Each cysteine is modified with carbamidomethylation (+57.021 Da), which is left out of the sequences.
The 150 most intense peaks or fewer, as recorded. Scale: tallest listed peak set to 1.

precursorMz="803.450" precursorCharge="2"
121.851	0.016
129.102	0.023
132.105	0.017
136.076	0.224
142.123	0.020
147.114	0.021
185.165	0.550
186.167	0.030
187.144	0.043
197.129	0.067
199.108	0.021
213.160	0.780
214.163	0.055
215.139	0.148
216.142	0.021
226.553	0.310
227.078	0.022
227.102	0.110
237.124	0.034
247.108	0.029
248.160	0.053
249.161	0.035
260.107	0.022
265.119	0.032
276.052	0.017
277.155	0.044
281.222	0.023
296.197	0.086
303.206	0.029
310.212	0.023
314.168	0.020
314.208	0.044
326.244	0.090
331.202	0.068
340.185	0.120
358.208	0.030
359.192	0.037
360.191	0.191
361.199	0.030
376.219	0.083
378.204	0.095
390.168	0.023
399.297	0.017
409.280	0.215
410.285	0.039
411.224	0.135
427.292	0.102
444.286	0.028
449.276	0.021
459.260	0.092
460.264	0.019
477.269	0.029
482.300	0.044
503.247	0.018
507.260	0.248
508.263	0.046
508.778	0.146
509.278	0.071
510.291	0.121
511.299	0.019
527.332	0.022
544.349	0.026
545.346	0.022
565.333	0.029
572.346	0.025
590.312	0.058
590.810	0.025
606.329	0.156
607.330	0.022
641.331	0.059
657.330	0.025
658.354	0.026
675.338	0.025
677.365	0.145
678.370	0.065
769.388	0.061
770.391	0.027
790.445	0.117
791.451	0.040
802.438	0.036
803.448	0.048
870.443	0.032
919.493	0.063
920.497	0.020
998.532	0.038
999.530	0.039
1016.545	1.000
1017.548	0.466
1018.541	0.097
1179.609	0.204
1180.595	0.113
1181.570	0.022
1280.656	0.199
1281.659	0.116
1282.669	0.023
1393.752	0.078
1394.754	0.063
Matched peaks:
147.11 → y_1 +K
248.16 → y_2 +T
376.22 → y_3 +Q
507.26 → y_4 +M
606.33 → y_5 +V
677.37 → y_6 +A
790.45 → y_7 +I
919.49 → y_8 +E
1016.55 → y_9 +P
508.78 → y_9++
1179.61 → y_10 +Y
590.31 → y_10++
1280.66 → y_11 +T
1393.75 → y_12 +I
213.16 → b_2 +LV
326.24 → b_3 +I
427.29 → b_4 +T
129.10 → y_1-H2O
358.21 → y_3-H2O
359.19 → y_3-NH3
998.53 → y_9-H2O
409.28 → b_4-H2O
572.35 → b_5-H2O
185.17 → a_2
399.30 → a_4
803.45 → parent++
187.14 → int IT-CO
197.13 → int IT-H2O
199.11 → int PE-CO
215.14 → int IT
227.10 → int PE
237.12 → int TY-CO
247.11 → int TY-H2O
260.11 → int MQ
265.12 → int TY
296.20 → int VIT-H2O
314.21 → int VIT
340.19 → int PEI
360.19 → int ITY-H2O
378.20 → int ITY
390.17 → int YPE
411.22 → int PEIA
477.27 → int VITY
503.25 → int YPEI
510.29 → int PEIAV
641.33 → int PEIAVM
136.08 → imm. Y
186.17 → a_2 isotope
214.16 → b_2 isotope
216.14 → int IT isotope
410.29 → b_4-H2O isotope
508.26 → y_4 isotope
509.28 → y_9++ isotope
511.30 → int PEIAV isotope
590.81 → y_10++ isotope
607.33 → y_5 isotope
678.37 → y_6 isotope
791.45 → y_7 isotope
920.50 → y_8 isotope
999.53 → y_9-H2O isotope
1017.55 → y_9 isotope
1281.66 → y_11 isotope
1282.67 → y_11 2nd isotope
1394.75 → y_12 isotope
Proposed sequence: LVITYPEIAVMQTK (prob. 99%)
PTMs: none
Chemical formula: C74H124N16O21S
Calculated monoisotopic mass: 1604.8848 Da
Matched intensity: 84%
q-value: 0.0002
Protein's organism: Fervidobacterium gondwanense

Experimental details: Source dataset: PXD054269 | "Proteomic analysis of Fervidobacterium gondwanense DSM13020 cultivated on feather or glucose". Species sampled: Fervidobacterium gondwanense DSM 13020. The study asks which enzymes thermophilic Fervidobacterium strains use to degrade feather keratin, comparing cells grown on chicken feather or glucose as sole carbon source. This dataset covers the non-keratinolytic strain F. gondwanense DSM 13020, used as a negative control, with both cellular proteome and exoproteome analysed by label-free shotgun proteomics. Proteins extracted by bead-beating, short SDS-PAGE migration, single band excised, cysteine alkylation, trypsin digestion; peptides analysed on Orbitrap Exploris 480 in data-dependent mode; spectral counting quantification. Sample details: strain: DSM 13020; genome: CP126501. The digest was prepared with trypsin. The spectra were recorded on Orbitrap Exploris 480.